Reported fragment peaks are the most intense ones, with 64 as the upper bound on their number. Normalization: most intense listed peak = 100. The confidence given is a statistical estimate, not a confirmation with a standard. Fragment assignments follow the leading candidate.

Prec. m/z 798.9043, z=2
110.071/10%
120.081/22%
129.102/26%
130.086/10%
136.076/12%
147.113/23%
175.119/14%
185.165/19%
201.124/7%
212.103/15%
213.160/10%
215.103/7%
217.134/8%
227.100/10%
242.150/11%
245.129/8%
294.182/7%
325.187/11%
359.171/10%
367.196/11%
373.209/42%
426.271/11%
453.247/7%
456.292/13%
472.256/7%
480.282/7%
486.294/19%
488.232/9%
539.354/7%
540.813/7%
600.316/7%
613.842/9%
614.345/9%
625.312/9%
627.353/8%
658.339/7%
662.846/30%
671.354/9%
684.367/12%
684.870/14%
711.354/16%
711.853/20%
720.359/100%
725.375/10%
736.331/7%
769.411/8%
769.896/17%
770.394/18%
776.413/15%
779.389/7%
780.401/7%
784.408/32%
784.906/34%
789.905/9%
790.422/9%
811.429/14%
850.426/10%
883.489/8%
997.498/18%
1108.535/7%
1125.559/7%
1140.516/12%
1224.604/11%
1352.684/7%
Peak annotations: 120.081 (imm F) | 129.102 (y1-H2O) | 130.086 (y1-NH3) | 136.076 (imm Y) | 147.113 (y1) | 217.134 (a2) | 245.129 (b2) | 325.187 (internal-PNL) | 359.171 (b3) | 373.209 (y3) | 453.247 (internal-PNLQ) | 472.256 (b4) | 488.232 (y4) | 600.316 (b5) | 671.354 (internal-PNLQFA) | 725.375 (y12++) | 779.389 (y6) | 789.905 (prec-H2O++) | 850.426 (y7) | 997.498 (y8) | 1108.535 (y9-NH3) | 1125.559 (y9) | 1224.604 (b10) | 1352.684 (y11)
Call: FPNLQFAYKDPEK [0.99]
Modifications: none | Calculated mass: 1595.7984 Da | Protein match: Structural maintenance of chromosomes protein 2 (Smc2, Q8CG48) | Order not fixed by the main ion series: Y8-K9, P11-E12

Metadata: The sample was taken from Mus musculus. The sample was digested using trypsin. Fragmentation was carried out by HCD, with Orbitrap Exploris 480 as the instrument.